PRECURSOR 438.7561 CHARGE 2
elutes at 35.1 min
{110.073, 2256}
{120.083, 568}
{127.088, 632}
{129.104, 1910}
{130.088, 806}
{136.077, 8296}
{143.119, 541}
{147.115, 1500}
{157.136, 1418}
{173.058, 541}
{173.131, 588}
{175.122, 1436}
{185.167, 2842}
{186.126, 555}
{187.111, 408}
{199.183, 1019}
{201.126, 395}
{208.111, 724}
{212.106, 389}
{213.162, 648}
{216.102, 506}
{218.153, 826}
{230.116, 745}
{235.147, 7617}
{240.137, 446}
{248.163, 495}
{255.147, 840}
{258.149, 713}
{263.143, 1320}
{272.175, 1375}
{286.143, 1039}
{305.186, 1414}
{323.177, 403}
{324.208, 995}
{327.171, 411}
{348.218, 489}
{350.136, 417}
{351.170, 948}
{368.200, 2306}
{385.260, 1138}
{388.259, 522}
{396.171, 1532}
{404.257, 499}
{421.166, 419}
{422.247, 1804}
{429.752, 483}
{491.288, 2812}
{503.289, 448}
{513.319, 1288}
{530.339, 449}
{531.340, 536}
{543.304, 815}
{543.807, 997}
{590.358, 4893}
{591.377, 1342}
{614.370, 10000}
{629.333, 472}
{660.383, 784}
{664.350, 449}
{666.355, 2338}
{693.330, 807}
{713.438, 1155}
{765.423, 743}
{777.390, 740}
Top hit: YVTQIPR
Confidence: 60%
Alternative assignments: YVTQLPR (prob. 35%)
Neutral mass: 875.498 Da
Fragment assignments under the best match: y5 = 614.370; Imm-Y = 136.077; a2 = 235.147; y1 = 175.122; y2 = 272.175; b2 = 263.143; y4 = 513.319; y6 = 713.438; y3 = 385.260; y2-NH3 = 255.147; internal-TQ = 230.116; internal-VT-CO = 173.131; y6-H2O 2+ = 348.218; precursor-H2O 2+ = 429.752; internal-VT = 201.126; internal-TQ-H2O = 212.106

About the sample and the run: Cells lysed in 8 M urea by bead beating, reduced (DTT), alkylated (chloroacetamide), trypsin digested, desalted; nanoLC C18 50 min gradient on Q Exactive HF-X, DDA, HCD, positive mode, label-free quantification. Proteins were proteolysed with trypsin. Spectra were recorded on Q Exactive HF-X using HCD fragmentation.